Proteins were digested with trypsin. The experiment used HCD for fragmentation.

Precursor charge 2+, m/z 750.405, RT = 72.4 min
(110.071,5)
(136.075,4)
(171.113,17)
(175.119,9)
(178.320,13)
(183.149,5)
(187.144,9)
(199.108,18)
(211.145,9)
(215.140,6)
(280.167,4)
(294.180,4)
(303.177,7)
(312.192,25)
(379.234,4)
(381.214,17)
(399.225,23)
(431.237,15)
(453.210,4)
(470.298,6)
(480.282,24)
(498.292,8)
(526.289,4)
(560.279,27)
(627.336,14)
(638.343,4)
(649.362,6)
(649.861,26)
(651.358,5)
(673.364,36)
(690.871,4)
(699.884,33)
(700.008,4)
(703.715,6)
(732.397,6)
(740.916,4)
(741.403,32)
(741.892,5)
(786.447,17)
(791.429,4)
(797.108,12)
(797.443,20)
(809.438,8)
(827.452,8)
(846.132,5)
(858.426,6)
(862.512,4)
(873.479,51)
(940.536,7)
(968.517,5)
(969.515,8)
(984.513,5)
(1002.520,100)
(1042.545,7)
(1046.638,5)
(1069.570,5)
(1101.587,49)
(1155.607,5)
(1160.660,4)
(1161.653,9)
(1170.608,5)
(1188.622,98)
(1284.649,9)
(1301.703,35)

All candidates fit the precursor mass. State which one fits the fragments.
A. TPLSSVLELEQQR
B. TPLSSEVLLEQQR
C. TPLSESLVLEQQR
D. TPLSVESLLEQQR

Result: D, TPLSVESLLEQQR. Matches among the b and y ions: 16 for A, 17 for B, 16 for C and 21 for D.

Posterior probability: 0.99
Identified fragments: {"y1": 175.119, "y2": 303.177, "y3": 431.237, "y4": 560.279, "y5": 673.364, "y6": 786.447, "y7": 873.479, "y8": 1002.520, "y9": 1101.587, "y10": 1188.622, "y11": 1301.703, "y11²⁺": 651.358, "y12²⁺": 699.884, "b2": 199.108, "b3": 312.192, "b4": 399.225, "b5": 498.292, "b6": 627.336, "b8": 827.452, "b9": 940.536, "b10": 1069.570, "y8-H2O": 984.513, "y10-H2O": 1170.608, "y12-H2O²⁺": 690.871, "b3-H2O": 294.180, "b4-H2O": 381.214, "b5-H2O": 480.282, "b8-H2O": 809.438, "a2": 171.113, "a5": 470.298, "p-H2O²⁺": 741.403, "p-NH3²⁺": 741.892, "internal PL-CO": 183.149, "internal PL": 211.145, "internal PLSVE": 526.289}